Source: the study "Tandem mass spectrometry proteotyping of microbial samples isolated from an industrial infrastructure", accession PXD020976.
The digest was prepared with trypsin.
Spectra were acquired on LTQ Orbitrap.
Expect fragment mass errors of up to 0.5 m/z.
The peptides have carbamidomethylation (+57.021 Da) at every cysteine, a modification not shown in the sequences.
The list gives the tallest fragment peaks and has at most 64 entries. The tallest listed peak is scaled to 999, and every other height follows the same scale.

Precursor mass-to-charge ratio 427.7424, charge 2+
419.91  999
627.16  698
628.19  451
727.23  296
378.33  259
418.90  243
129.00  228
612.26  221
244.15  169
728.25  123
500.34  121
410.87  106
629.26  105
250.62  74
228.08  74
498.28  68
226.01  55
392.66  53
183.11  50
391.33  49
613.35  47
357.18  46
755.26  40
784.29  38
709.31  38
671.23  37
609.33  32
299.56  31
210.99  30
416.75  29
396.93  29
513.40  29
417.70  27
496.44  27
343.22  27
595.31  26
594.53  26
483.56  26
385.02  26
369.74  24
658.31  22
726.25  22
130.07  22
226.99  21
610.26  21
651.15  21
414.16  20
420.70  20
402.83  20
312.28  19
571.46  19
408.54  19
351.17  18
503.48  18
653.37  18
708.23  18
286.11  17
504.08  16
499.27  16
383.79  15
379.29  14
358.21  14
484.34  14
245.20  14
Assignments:
ion	m/z
y4	498.28
y5	627.16
y6	755.26
y6 2+	378.33
b2	228.08
b3	357.18
b5	651.15
y1-H2O	129.00
y5-H2O	609.33
b2-NH3	210.99
prec-H2O 2+	418.90
b3 M+1	358.21
y4 M+1	499.27
What it could be: {"VKEFFGK": "very strong, 99%"}
Elemental formula: C42H63N9O10
Precursor error: +0.5 ppm
Matched intensity: 32%
Backbone bonds with an ion: 4 of 6
Protein match: Chaperone protein DnaK (dnaK, B2UBP3)
Observed mass: 853.470 Da
Residues the ladder does not order: G6-K7